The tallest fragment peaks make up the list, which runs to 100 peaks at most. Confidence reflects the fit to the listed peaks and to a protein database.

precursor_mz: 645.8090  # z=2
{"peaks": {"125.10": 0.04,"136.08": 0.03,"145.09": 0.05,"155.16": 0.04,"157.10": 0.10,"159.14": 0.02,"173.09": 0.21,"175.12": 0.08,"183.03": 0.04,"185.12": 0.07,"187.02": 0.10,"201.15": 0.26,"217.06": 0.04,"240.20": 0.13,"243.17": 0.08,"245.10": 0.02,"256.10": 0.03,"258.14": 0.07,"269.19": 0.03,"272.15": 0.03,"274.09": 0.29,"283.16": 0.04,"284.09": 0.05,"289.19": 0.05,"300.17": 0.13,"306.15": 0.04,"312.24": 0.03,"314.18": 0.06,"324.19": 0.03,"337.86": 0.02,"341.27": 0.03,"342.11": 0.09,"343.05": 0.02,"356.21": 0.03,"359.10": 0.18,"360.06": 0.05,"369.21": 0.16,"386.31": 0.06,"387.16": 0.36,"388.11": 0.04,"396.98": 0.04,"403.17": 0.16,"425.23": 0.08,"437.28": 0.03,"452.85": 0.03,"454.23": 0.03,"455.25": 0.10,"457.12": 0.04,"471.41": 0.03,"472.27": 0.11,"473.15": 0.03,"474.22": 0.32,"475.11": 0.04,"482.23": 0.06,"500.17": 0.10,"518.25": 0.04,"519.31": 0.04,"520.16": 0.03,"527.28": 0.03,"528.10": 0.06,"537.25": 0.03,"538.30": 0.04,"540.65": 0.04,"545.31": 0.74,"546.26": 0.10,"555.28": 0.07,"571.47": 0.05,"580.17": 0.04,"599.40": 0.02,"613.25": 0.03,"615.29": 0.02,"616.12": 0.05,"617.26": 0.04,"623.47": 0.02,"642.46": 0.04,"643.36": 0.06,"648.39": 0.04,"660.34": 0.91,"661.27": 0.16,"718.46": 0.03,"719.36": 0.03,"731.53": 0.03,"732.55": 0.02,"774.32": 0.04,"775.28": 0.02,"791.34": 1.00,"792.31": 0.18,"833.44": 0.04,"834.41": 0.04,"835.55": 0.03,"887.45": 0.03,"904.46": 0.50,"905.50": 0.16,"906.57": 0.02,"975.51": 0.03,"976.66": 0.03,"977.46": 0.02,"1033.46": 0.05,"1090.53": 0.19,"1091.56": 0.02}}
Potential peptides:
* LSGELMDAANNR | 0.99
Formula: C51H87N17O20S | Monoisotopic mass: 1289.6034 Da | Precursor mass error: +0.0 ppm | Matched intensity: 67% | Bond coverage: 10 of 11 | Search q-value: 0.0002 | Source protein: 30S ribosomal protein S7 (rpsG, A0ABU5LVV9) | Measured neutral mass: 1289.603 Da | Stretches of unproven order: L1-S2
Peaks accounted for: y1-H2O = 157.10, a2 = 173.09, y1 = 175.12, b2-H2O = 183.03, b2 = 201.15, b3-H2O = 240.20, b3 = 258.14, y2-NH3 = 272.15, y2 = 289.19, b4-H2O = 369.21, b4 = 387.16, b4 isotope = 388.11, y3 = 403.17, a5 = 472.27, y4 = 474.22, y4 isotope = 475.11, b5-H2O = 482.23, b5 = 500.17, y5-H2O = 527.28, y5 = 545.31, y5 isotope = 546.26, b6-H2O = 613.25, y6 = 660.34, y6 isotope = 661.27, y7-NH3 = 774.32, y7 = 791.34, y7 isotope = 792.31, y8-NH3 = 887.45, y8 = 904.46, y8 isotope = 905.50, y9 = 1033.46, y10 = 1090.53, y10 isotope = 1091.56

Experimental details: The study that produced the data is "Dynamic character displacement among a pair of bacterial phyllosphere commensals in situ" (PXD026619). Species in the dataset: Rhizobium sp. Leaf68 and Sphingomonas sp. Leaf257. Proteins were subjected to digestion with trypsin. Spectra were acquired by HCD fragmentation; the instrument was Orbitrap Fusion. The fragment scans are low resolution (about ±0.5 m/z).